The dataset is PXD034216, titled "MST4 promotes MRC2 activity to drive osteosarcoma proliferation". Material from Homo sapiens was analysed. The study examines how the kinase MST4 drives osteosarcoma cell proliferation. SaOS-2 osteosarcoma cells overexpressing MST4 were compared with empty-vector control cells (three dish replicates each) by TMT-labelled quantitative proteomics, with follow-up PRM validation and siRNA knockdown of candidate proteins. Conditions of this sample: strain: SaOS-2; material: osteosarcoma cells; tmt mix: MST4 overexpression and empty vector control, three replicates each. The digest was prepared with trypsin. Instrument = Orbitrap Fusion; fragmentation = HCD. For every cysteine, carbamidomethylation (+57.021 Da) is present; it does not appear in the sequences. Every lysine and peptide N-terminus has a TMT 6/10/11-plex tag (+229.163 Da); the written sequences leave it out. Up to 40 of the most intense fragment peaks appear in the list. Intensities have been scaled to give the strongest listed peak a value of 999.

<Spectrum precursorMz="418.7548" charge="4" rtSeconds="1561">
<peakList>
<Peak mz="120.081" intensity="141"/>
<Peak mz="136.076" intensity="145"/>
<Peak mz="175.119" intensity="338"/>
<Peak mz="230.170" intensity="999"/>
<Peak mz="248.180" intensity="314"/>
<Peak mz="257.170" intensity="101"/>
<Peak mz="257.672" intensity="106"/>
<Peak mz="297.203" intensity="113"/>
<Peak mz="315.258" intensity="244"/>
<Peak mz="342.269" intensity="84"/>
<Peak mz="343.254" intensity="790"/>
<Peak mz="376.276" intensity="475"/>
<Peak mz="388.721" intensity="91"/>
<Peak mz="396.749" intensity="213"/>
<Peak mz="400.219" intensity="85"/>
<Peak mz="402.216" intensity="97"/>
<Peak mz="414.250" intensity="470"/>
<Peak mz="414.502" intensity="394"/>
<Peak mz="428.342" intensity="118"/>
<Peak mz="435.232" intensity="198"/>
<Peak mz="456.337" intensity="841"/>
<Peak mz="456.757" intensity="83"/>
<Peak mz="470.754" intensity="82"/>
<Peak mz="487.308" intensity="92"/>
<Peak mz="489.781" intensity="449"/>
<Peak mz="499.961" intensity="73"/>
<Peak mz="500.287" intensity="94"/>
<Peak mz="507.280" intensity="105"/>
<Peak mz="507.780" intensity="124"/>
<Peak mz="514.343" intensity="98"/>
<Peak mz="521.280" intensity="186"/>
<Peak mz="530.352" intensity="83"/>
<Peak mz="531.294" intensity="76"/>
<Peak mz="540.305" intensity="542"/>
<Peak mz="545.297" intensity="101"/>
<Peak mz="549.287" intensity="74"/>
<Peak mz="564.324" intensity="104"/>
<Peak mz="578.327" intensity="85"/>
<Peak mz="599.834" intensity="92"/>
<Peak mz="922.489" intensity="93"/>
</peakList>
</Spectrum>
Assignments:
- y1 +R, 175.119
- y3 +PY, 435.232
- y4^2+ +K, 396.749
- y6^2+ +GE, 489.781
- y7^2+ +T, 540.305
- b1 +I, 343.254
- b2 +I, 456.337
- b3^2+ +H, 297.203
- b9^3+, 499.961
- y8-H2O^2+, 599.834
- a1, 315.258
- a2, 428.342
- precursor-H2O^4+, 414.250
- internal EK, 487.308
- imm. Y, 136.076
- intact tag, 230.170
- precursor-H2O^4+ isotope, 414.502
Assignment: IIHTGEKPYR
ID confidence: 50%
Not ruled out: ILHTGEKPYR, 50%
These differ only by I and L, which have the same mass.
Neutral mass: 1670.990 Da